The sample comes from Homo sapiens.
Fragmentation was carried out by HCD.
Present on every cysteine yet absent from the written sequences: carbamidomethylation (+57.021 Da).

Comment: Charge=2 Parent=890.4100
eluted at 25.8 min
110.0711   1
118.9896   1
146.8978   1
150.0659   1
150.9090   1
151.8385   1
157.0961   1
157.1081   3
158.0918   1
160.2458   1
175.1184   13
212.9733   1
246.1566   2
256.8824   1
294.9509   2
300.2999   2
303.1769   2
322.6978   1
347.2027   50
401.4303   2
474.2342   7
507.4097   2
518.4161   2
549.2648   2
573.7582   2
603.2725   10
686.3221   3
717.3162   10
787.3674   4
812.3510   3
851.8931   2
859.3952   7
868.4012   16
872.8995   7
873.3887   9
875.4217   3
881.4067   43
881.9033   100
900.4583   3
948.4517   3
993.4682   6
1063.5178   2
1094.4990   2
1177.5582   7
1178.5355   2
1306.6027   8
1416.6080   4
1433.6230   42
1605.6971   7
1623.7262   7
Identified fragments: y1 (175.12), y2 (246.16), y3 (347.20), y5 (549.26), y6 (686.32), y7 (787.37), y8 (900.46), y9 (1063.52), y10 (1177.56), y11 (1306.60), y14 (1623.73), y14++ (812.35), b4 (474.23), b5 (603.27), b6 (717.32), b8 (993.47), b9 (1094.50), b12 (1433.62), b14 (1605.70), y1-H2O (157.11), y1-NH3 (158.09), b12-NH3 (1416.61), parent-H2O++ (881.41), parent-NH3++ (881.90), imm H (110.07)
Top candidate: RTSEENYLTHSDTAR
Confidence: 90%
Chemical formula: C72H114N24O29; Theoretical neutral mass: 1778.8184 Da; Intensity explained: 82%; Backbone bonds with an ion: 11 of 14